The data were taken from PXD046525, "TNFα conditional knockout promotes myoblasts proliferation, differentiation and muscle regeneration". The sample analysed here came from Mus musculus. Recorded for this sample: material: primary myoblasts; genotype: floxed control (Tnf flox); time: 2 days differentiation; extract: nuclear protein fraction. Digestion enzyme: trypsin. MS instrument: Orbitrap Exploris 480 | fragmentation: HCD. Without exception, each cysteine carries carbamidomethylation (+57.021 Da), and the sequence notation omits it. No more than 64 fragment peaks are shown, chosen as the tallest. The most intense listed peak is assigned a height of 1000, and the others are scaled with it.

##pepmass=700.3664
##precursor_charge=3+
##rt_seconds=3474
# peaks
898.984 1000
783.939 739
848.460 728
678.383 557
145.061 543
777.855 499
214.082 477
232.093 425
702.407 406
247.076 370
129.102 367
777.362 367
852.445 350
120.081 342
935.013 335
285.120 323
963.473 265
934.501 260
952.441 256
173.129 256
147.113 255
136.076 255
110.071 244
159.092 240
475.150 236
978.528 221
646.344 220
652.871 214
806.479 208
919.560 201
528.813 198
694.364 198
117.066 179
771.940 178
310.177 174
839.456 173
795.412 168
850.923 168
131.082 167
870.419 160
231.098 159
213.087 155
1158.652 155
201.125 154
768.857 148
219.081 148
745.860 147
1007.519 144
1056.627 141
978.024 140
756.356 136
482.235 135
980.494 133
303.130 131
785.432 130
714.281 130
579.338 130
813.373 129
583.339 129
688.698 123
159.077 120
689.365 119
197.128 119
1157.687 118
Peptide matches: {"SGSATEYVFTHLKPGTLYK": "confident, 99%"}
Modified residues: none
Chemical formula: C97H147N23O29
Precursor mass error: +1.8 ppm
Matched intensity: 61%
Protein match: Fibronectin type III domain-containing protein 3B (Fndc3b, Q6NWW9)
Organism: Mus musculus
Cleavage: one end was not made by the enzyme
Fragment matches:
| m/z | ion |
|---|---|
| 147.113 | y1 |
| 310.177 | y2 |
| 678.383 | y6 |
| 806.479 | y7 |
| 919.560 | y8 |
| 1056.627 | y9 |
| 528.813 | y9^2 |
| 579.338 | y10^2 |
| 652.871 | y11^2 |
| 702.407 | y12^2 |
| 783.939 | y13^2 |
| 848.460 | y14^2 |
| 898.984 | y15^2 |
| 934.501 | y16^2 |
| 978.024 | y17^2 |
| 145.061 | b2 |
| 232.093 | b3 |
| 303.130 | b4 |
| 129.102 | y1-H2O |
| 839.456 | y14-H2O^2 |
| 214.082 | b3-H2O |
| 285.120 | b4-H2O |
| 117.066 | a2 |
| 694.364 | precursor-H2O^3 |
| 131.082 | internal SA-CO |
| 159.077 | internal SA |
| 213.087 | internal TE-H2O |
| 231.098 | internal TE |
| 110.071 | imm H |
| 120.081 | imm F |
| 136.076 | imm Y |
| 978.528 | y17^2+i |